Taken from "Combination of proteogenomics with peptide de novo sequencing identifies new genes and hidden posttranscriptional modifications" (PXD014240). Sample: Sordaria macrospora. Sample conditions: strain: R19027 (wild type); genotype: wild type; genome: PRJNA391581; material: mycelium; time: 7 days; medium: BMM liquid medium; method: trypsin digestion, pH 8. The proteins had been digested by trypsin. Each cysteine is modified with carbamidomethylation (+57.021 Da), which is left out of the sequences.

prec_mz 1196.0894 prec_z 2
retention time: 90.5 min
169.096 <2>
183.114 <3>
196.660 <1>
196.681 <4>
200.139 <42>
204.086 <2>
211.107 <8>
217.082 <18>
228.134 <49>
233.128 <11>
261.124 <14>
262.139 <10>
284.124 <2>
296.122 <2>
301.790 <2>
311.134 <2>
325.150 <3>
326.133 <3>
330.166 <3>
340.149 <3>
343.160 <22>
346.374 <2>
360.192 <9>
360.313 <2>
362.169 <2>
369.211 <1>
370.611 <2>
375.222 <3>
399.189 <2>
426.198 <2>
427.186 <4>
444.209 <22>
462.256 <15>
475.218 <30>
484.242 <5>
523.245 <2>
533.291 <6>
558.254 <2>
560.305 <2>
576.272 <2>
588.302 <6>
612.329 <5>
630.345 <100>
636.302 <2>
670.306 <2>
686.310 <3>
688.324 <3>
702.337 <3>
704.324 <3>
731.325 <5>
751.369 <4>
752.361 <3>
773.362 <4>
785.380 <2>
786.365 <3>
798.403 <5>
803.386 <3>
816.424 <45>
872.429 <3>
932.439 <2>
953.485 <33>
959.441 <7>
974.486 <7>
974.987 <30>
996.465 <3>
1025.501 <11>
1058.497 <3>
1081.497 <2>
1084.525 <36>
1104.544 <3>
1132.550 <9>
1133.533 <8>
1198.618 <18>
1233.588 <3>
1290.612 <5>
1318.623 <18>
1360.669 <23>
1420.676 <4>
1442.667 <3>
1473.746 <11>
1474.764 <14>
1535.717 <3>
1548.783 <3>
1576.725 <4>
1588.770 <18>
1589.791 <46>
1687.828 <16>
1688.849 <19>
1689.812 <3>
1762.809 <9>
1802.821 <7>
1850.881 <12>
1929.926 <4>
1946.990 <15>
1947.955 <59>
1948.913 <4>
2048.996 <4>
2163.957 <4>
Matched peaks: 169.096 (int. PA), 200.139 (a2), 211.107 (b2-NH3), 217.082 (int. DT), 228.134 (b2), 233.128 (int. PY-CO), 261.124 (int. PY), 262.139 (y2), 325.150 (b3-H2O), 326.133 (b3-NH3), 330.166 (int. LDT), 343.160 (b3), 360.192 (int. PYV), 362.169 (int. TPY), 369.211 (int. PASL), 375.222 (y3), 426.198 (b4-H2O), 427.186 (b4-NH3), 444.209 (b4), 462.256 (y4), 475.218 (int. PYVD), 484.242 (int. PASLD), 523.245 (b5-H2O), 533.291 (y5), 588.302 (int. PYVDL), 612.329 (y6-H2O), 630.345 (y6), 686.310 (b6-H2O), 704.324 (b6), 751.369 (int. PYVDLY), 785.380 (b7-H2O), 786.365 (b7-NH3), 798.403 (y7-H2O), 803.386 (b7), 816.424 (y7), 953.485 (y8), 974.486 (y16++), 1084.525 (y9), 1290.612 (b11-NH3), 1360.669 (y11), 1420.676 (b12-H2O), 1473.746 (y12), 1588.770 (y13), 1687.828 (y14), 1850.881 (y15), 1929.926 (b16), 1947.955 (y16), 2048.996 (y17)
Top hit: NLDTPYVDLYLMHWPASLDK (0.99)
Molecular formula: C111H163N25O32S
Calculated monoisotopic mass: 2390.1617 Da
Mass error: +1.1 ppm
Source protein: NADP-dependent oxidoreductase domain-containing protein (SMACR_01090, A0A8S8ZGU4)
Protein positions: 123-142
Protein's organism: Sordaria macrospora
Order not shown by the fragments: N1-L2, Y10-L11, D19-K20